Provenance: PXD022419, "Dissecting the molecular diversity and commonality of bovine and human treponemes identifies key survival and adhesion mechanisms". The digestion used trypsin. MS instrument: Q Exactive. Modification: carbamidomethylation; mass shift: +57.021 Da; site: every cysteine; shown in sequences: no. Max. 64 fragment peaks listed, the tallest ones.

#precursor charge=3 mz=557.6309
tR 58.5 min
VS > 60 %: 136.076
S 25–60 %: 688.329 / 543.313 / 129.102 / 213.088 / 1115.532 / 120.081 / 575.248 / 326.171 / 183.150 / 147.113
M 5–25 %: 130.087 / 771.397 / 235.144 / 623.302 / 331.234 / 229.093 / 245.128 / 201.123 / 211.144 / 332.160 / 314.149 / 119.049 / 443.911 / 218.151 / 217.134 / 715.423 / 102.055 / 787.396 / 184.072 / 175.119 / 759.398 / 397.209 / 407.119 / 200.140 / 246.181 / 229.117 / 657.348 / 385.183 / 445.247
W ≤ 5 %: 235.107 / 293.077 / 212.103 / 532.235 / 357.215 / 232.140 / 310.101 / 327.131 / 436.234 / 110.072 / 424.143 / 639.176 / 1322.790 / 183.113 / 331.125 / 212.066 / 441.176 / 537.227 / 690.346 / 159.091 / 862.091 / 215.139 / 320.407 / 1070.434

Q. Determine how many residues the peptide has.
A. The peptide is 16 residues long.

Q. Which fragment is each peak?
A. 147.113 (y1 +K); 218.151 (y2 +A); 331.234 (y3 +L); 543.313 (y5 +PD); 771.397 (y7 +NN); 211.144 (b2 +LP); 445.247 (b4 +FS); 688.329 (b7 +AGD); 787.396 (b8 +V); 129.102 (y1-H2O); 130.087 (y1-NH3); 200.140 (y2-H2O); 201.123 (y2-NH3); 183.150 (a2); 759.398 (a8); 314.149 (internal-PFS-H2O); 326.171 (internal-PDL); 327.131 (internal-NPD); 331.125 (internal-SAGD); 332.160 (internal-PFS); 397.209 (internal-PDLA); 441.176 (internal-NNPD); 575.248 (internal-PFSAGD); 120.081 (immonium F)

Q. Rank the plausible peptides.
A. LPFSAGDVINNPDLAK
Match confidence: confident

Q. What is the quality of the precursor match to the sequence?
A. The error is +2.0 ppm, given a calculated m/z of 557.6298.

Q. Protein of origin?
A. Glutathione hydrolase proenzyme (ggt, A0A0B7GPJ9, Treponema phagedenis), residues 232 to 247.